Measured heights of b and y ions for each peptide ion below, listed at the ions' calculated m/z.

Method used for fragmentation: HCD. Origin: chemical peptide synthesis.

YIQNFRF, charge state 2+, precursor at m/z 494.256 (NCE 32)
ion at 166.086, 16 y1 / ion at 277.155, 7 b2 / ion at 322.187, 4 y2 / ion at 469.256, 7 y3 / ion at 583.299, 23 y4
ion at 711.357, 100 y5 / ion at 824.441, 18 y6

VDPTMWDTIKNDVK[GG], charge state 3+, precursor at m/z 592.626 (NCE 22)
ion at 215.103, 25 b2 / ion at 261.156, 12 y1 / ion at 360.224, 5 y2 / ion at 589.294, 1 y4 / ion at 616.817, 2 y9++
ion at 651.313, 3 b11++ / ion at 682.337, 3 y10++ / ion at 708.827, 2 b12++ / ion at 717.389, 3 y5 / ion at 732.861, 3 y11++
ion at 781.388, 100 y12++ / ion at 838.901, 10 y13++ / ion at 931.521, 1 y7 / ion at 1046.548, 1 y8 / ion at 1301.620, 3 b11

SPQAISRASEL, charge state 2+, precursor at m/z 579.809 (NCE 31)
ion at 132.102, 9 y1 / ion at 185.092, 22 b2 / ion at 313.151, 14 b3 / ion at 384.188, 24 b4 / ion at 487.767, 4 y9++
ion at 497.272, 4 b5 / ion at 536.293, 40 y10++ / ion at 575.315, 6 y5 / ion at 662.347, 58 y6 / ion at 740.405, 4 b7
ion at 775.431, 68 y7 / ion at 811.442, 6 b8 / ion at 846.468, 100 y8 / ion at 898.474, 8 b9 / ion at 974.527, 62 y9
ion at 1027.517, 6 b10

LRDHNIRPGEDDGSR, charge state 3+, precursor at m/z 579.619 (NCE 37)
ion at 175.119, 38 y1 / ion at 270.192, 9 b2 / ion at 318.664, 39 b5++ / ion at 319.172, 100 y3 / ion at 385.219, 33 b3
ion at 416.675, 15 y8++ / ion at 434.199, 44 y4 / ion at 453.257, 23 b7++ / ion at 522.278, 17 b4 / ion at 549.226, 11 y5
ion at 551.268, 12 y10++ / ion at 594.815, 11 b10++ / ion at 608.289, 16 y11++ / ion at 636.321, 19 b5 / ion at 652.329, 51 b11++
ion at 676.819, 55 y12++ / ion at 678.269, 8 y6 / ion at 709.842, 63 b12++ / ion at 734.332, 30 y13++ / ion at 735.290, 13 y7
ion at 738.353, 9 b13++ / ion at 749.405, 10 b6 / ion at 781.869, 12 b14++ / ion at 832.343, 70 y8

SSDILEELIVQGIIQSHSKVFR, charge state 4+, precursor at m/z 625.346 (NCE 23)
ion at 175.071, 19 b2 / ion at 290.098, 19 b3 / ion at 403.182, 10 b4 / ion at 467.265, 10 y12+++ / ion at 500.288, 38 y13+++
ion at 516.266, 5 b5 / ion at 537.982, 5 y14+++ / ion at 551.312, 14 y9++ / ion at 607.854, 5 y10++ / ion at 618.691, 14 y16+++
ion at 636.365, 76 y11++ / ion at 661.706, 19 y17+++ / ion at 699.400, 100 y18+++ / ion at 700.394, 57 y12++ / ion at 737.095, 29 y19+++
ion at 749.928, 62 y13++ / ion at 774.352, 10 b7 / ion at 775.437, 71 y20+++ / ion at 804.448, 5 y21+++ / ion at 806.470, 29 y14++
ion at 863.012, 10 y15++ / ion at 887.436, 19 b8 / ion at 927.533, 14 y16++ / ion at 992.055, 14 y17++ / ion at 1000.520, 19 b9
ion at 1048.597, 10 y18++

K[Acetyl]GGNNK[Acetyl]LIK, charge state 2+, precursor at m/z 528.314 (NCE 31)
ion at 147.113, 34 y1 / ion at 228.134, 17 b2 / ion at 260.197, 22 y2 / ion at 285.156, 11 b3 / ion at 342.177, 14 b6++
ion at 373.281, 10 y3 / ion at 398.719, 1 b7++ / ion at 399.199, 7 b4 / ion at 513.242, 10 b5 / ion at 543.386, 8 y4
ion at 657.429, 10 y5 / ion at 683.347, 11 b6 / ion at 771.472, 9 y6 / ion at 796.431, 10 b7 / ion at 828.494, 47 y7
ion at 885.515, 100 y8 / ion at 909.515, 5 b8

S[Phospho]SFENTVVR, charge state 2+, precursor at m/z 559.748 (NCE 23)
ion at 175.119, 18 y1 / ion at 255.038, 5 b2 / ion at 274.187, 17 y2 / ion at 373.256, 12 y3 / ion at 402.106, 18 b3
ion at 432.732, 26 y7++ / ion at 474.303, 18 y4 / ion at 476.248, 2 y8++ / ion at 531.149, 4 b4 / ion at 588.346, 46 y5
ion at 645.192, 1 b5 / ion at 717.389, 100 y6 / ion at 746.239, 1 b6 / ion at 864.457, 18 y7 / ion at 951.489, 5 y8

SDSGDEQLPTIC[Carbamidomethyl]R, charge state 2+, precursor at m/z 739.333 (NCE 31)
ion at 175.119, 4 y1 / ion at 203.066, 7 b2 / ion at 290.098, 2 b3 / ion at 335.150, 11 y2 / ion at 448.234, 3 y3
ion at 462.147, 5 b5 / ion at 549.281, 4 y4 / ion at 591.189, 3 b6 / ion at 646.334, 100 y5 / ion at 719.248, 6 b7
ion at 759.418, 25 y6 / ion at 832.332, 7 b8 / ion at 887.477, 16 y7 / ion at 1016.519, 10 y8 / ion at 1131.546, 4 y9
ion at 1188.568, 5 y10 / ion at 1275.600, 3 y11

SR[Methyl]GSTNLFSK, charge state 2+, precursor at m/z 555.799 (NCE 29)
ion at 147.113, 39 y1 / ion at 234.145, 91 y2 / ion at 309.154, 7 b6++ / ion at 365.696, 18 b7++ / ion at 381.213, 33 y3
ion at 439.230, 5 b8++ / ion at 482.746, 6 b9++ / ion at 494.297, 6 y4 / ion at 617.300, 45 b6 / ion at 730.384, 100 b7
ion at 796.420, 2 y7 / ion at 853.441, 14 y8 / ion at 877.453, 95 b8 / ion at 964.485, 48 b9

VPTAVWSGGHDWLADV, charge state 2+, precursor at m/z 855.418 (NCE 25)
ion at 118.086, 2 y1 / ion at 197.128, 5 b2 / ion at 233.113, 8 y2 / ion at 298.176, 4 b3 / ion at 304.150, 5 y3
ion at 369.213, 19 b4 / ion at 417.234, 4 y4 / ion at 468.282, 18 b5 / ion at 554.265, 8 b11++ / ion at 603.314, 2 y5
ion at 647.304, 23 b12++ / ion at 703.846, 29 b13++ / ion at 739.365, 23 b14++ / ion at 741.393, 3 b7 / ion at 796.878, 51 b15++
ion at 805.884, 16 y15++ / ion at 855.400, 100 y7 / ion at 912.421, 1 y8 / ion at 969.442, 6 y9 / ion at 992.495, 2 b10
ion at 1056.474, 10 y10 / ion at 1107.522, 4 b11 / ion at 1242.554, 17 y11 / ion at 1293.601, 5 b12 / ion at 1341.622, 5 y12
ion at 1406.685, 5 b13 / ion at 1412.659, 2 y13 / ion at 1477.722, 2 b14 / ion at 1513.707, 3 y14

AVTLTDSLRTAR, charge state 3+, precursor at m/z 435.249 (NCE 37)
ion at 171.113, 26 b2 / ion at 175.119, 25 y1 / ion at 246.156, 4 y2 / ion at 272.160, 4 b3 / ion at 308.698, 3 y5++
ion at 347.204, 11 y3 / ion at 352.214, 83 y6++ / ion at 409.728, 10 y7++ / ion at 460.251, 47 y8++ / ion at 516.793, 36 y9++
ion at 567.317, 100 y10++ / ion at 616.852, 3 y11++ / ion at 703.421, 3 y6 / ion at 801.435, 18 b8 / ion at 818.448, 2 y7
ion at 919.496, 5 y8